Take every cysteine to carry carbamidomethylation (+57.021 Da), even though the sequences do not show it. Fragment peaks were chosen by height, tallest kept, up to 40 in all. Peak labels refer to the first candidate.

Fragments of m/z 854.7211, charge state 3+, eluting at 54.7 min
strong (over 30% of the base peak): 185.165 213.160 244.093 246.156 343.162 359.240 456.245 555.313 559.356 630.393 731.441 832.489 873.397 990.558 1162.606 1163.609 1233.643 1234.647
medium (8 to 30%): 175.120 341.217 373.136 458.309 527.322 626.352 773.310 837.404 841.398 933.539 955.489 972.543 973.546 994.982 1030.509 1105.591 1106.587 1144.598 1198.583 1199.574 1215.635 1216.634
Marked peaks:
y9: 1030.509
y16^2: 873.397
y16-CH4SO^2: 841.398
First choice: EATDDTALPGPTSEM[Oxidation]PELASEEQK (about even)
Neutral mass: 2561.141 Da

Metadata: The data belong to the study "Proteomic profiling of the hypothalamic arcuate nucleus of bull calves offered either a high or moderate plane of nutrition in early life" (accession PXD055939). The sample was obtained from Bos taurus. The sample: material: hypothalamic arcuate nucleus. Proteins were subjected to digestion with trypsin. The instrument was Q Exactive HF, and the fragmentation method was HCD.